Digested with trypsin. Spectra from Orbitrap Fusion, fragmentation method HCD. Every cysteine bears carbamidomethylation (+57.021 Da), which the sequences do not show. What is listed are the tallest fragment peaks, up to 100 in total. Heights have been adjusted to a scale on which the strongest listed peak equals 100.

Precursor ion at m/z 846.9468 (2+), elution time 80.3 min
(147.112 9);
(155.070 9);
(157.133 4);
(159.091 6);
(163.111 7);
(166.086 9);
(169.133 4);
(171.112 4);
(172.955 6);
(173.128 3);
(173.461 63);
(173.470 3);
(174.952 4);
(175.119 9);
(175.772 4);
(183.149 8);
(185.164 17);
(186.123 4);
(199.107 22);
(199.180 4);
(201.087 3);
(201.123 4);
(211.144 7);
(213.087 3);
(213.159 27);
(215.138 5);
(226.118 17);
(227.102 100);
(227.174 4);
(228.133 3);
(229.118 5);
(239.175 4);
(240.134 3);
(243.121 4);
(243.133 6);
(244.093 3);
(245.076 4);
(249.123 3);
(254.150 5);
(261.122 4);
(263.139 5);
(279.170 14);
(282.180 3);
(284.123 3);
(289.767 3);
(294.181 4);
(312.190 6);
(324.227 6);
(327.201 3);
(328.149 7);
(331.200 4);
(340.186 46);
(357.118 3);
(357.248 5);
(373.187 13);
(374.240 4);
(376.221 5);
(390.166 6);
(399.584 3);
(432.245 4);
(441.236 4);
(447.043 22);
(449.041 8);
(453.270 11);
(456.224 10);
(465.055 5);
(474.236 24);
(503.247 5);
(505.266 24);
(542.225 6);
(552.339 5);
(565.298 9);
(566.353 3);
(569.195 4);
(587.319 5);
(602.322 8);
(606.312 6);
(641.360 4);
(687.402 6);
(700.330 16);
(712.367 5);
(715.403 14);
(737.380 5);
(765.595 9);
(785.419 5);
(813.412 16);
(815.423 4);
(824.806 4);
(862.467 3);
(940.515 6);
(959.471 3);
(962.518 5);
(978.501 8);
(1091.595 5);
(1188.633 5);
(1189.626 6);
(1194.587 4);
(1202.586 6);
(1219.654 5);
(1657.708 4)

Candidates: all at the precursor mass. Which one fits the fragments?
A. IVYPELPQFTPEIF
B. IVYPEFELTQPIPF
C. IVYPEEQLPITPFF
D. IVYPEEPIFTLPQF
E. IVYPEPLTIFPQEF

A
The b and y ions that match come to 12 for A, 6 for B, 6 for C, 7 for D and 5 for E.

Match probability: 0.99
Ion assignments: b2 213.159; y4 505.266; a2 185.164; y2 279.170; b6 715.403; y1 166.086; b5 602.322; y8 978.501; b8 940.515; b10 M+1 1189.626; y5 606.312; y10-H2O 1202.586; y9 1091.595; b3 376.221; b10 1188.633